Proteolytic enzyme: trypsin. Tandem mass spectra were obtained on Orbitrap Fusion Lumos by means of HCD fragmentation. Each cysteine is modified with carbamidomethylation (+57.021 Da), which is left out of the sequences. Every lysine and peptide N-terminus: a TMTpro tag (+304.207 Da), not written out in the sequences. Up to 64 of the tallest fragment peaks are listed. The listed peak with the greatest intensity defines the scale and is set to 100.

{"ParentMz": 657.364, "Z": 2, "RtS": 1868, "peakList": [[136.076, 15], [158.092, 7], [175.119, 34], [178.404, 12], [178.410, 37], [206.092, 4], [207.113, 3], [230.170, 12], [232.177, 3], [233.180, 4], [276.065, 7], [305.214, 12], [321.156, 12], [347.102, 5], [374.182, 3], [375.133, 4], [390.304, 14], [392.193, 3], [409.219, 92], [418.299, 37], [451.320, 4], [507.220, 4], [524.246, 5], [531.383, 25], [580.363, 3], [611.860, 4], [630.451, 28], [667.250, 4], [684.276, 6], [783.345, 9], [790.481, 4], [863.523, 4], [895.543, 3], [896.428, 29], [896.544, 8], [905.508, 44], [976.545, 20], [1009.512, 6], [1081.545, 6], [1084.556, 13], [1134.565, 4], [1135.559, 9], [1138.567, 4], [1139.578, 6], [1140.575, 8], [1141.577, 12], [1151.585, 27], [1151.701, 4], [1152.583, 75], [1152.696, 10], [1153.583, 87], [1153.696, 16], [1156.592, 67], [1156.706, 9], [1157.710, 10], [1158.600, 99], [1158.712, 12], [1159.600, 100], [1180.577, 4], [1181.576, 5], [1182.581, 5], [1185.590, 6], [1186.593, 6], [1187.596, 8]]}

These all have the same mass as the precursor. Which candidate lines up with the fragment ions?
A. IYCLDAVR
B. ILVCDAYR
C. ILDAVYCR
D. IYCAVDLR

B

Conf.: 99%
Ion assignments: 175.119 y1 +R; 409.219 y3 +AY; 524.246 y4 +D; 684.276 y5 +C; 783.345 y6 +V; 896.428 y7 +L; 418.299 b1 +I; 531.383 b2 +L; 630.451 b3 +V; 790.481 b4 +C; 905.508 b5 +D; 976.545 b6 +A; 158.092 y1-NH3; 321.156 y2-NH3; 392.193 y3-NH3; 507.220 y4-NH3; 667.250 y5-NH3; 390.304 a1; 347.102 CDA internal; 375.133 VCD internal; 136.076 Y immonium; 305.214 intact tag